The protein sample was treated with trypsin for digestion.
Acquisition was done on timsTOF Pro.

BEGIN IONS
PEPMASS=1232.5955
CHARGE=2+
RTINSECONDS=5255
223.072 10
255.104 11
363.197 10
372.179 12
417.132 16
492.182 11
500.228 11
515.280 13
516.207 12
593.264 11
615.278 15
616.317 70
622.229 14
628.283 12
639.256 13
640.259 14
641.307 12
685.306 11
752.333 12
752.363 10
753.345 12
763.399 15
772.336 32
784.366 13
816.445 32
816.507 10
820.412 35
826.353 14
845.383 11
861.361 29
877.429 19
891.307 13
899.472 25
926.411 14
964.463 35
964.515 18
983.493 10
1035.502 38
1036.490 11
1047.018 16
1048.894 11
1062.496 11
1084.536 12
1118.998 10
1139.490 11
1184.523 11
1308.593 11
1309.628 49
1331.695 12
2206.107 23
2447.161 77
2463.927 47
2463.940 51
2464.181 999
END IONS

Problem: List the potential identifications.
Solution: EELQQGSATLVC(cam)LASGGFPSAWR, confident, 99%

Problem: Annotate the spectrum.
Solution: 372.179 is b3, 500.228 is b4, 616.317 is y5, 628.283 is b5, 685.306 is b6, 752.363 is y14-NH3++, 763.399 is y6, 772.336 is b7, 820.412 is y7, 826.353 is b8-NH3, 877.429 is y8, 926.411 is b9-H2O, 964.463 is y9, 1035.502 is y10, 1047.018 is y20++, 1308.593 is y12, 2206.107 is y21, 2464.181 is precursor

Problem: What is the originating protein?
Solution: Uncharacterized protein (A0A8D0AZU6, Sander lucioperca), residues 153 to 175 (other genes whose proteins hold it: 7).

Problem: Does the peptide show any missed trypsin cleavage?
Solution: Missed cleavages: none.

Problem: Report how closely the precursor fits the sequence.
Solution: theoretical_mz=1232.5999; error=-3.6 ppm.

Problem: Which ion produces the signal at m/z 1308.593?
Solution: What appears at m/z 1308.593 is y12, namely the last 12 residues (CLASGGFPSAWR), charge 1+.